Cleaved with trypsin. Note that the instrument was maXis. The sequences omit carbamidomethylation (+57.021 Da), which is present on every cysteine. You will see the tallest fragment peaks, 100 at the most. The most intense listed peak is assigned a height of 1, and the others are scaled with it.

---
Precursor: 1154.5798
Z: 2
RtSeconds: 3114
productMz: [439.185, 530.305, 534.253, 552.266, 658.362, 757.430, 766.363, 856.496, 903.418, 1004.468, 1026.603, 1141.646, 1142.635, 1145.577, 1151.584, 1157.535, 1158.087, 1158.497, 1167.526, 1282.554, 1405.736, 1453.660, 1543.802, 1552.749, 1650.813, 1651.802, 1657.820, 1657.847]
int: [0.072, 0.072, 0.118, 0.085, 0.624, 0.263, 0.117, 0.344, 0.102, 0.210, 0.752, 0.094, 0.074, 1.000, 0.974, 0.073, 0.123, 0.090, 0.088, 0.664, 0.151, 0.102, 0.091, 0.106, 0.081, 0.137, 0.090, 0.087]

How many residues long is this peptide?
23 residues long.

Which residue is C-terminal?
Arginine [R].

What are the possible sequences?
SSYTIVDHTYDAVVVGAGGAGLR (0.99)

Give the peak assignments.
1145.577 precursor-H2O 2+, 1026.603 y_12, 1282.554 b_11, 658.362 y_8, 856.496 y_10, 757.430 y_9, 1004.468 b_9, 1405.736 y_15, 1651.802 b_15 isotope, 534.253 b_5-H2O, 766.363 b_7, 903.418 b_8, 1141.646 y_13, 1657.820 y_17, 1167.526 b_10, 552.266 b_5, 1650.813 b_15, 439.185 b_4, 530.305 y_6

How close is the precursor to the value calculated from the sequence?
The computed m/z is 1154.5820; the error is therefore -1.9 ppm.

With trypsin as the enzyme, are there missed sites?
No site was missed.